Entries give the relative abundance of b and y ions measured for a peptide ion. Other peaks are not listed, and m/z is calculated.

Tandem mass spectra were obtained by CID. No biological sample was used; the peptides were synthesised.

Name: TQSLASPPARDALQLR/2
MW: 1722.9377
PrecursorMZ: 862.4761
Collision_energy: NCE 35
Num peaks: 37
288.203 2 y2
317.146 3 b3
416.262 3 y3
430.230 1 b4
501.267 1 b5
505.275 1 b10^2+
520.304 4 y9^2+
529.346 3 y4
568.830 24 y10^2+
588.299 2 b6
598.307 1 b12^2+
600.383 100 y5
612.346 8 y11^2+
647.865 4 y12^2+
685.352 1 b7
704.407 7 y13^2+
715.410 11 y6
718.878 1 b14^2+
747.923 9 y14^2+
775.420 1 b15^2+
782.404 1 b8
811.952 5 y15^2+
853.441 28 b9
871.511 1 y7
942.548 1 y8
1009.543 7 b10
1039.601 2 y9
1124.569 100 b11
1136.653 5 y10
1195.607 4 b12
1223.686 2 y11
1294.723 1 y12
1308.691 8 b13
1407.807 1 y13
1436.749 7 b14
1494.839 1 y14
1549.833 17 b15

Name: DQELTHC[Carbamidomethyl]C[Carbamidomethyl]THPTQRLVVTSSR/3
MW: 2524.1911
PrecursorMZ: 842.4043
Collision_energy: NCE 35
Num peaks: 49
244.093 2 b2
262.151 1 y2
275.153 1 y5^2+
349.183 1 y3
373.135 8 b3
381.229 1 y7^2+
450.231 2 y4
459.280 1 y8^2+
486.219 2 b4
522.697 1 b8^2+
523.309 2 y9^2+
549.299 5 y5
573.833 4 y10^2+
587.267 3 b5
622.359 60 y11^2+
648.367 5 y6
690.889 14 y12^2+
724.326 5 b6
740.801 2 b12^2+
741.413 14 y13^2+
761.452 21 y7
821.428 25 y14^2+
882.881 2 b14^2+
884.357 5 b7
901.443 93 y15^2+
917.553 1 y8
939.423 4 b15^2+
969.973 100 y16^2+
988.957 3 b16^2+
1020.497 95 y17^2+
1038.491 2 b17^2+
1044.387 2 b8
1045.611 2 y9
1077.039 34 y18^2+
1089.015 1 b18^2+
1132.531 7 b19^2+
1141.560 25 y19^2+
1145.435 2 b9
1146.659 1 y10
1176.047 2 b20^2+
1205.589 1 y20^2+
1243.712 1 y11
1282.494 8 b10
1379.547 1 b11
1380.771 1 y12
1480.594 1 b12
1481.818 1 y13
1608.653 1 b13
1764.754 1 b14

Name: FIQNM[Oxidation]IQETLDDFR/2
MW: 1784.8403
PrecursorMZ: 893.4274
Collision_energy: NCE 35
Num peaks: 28
261.160 2 b2
322.187 40 y2
389.218 10 b3
437.214 22 y3
503.261 8 b4
512.241 1 y8^2+
552.241 46 y4
642.300 1 y10^2+
650.297 21 b5
665.325 35 y5
699.322 10 y11^2+
763.351 100 y12^2+
763.381 100 b6
766.373 70 y6
819.893 6 y13^2+
891.439 1 b7
895.416 2 y7
1020.482 23 b8
1023.474 89 y8
1121.530 13 b9
1136.558 48 y9
1234.614 14 b10
1283.594 17 y10
1349.641 13 b11
1397.637 55 y11
1464.667 16 b12
1525.695 7 y12
1611.736 8 b13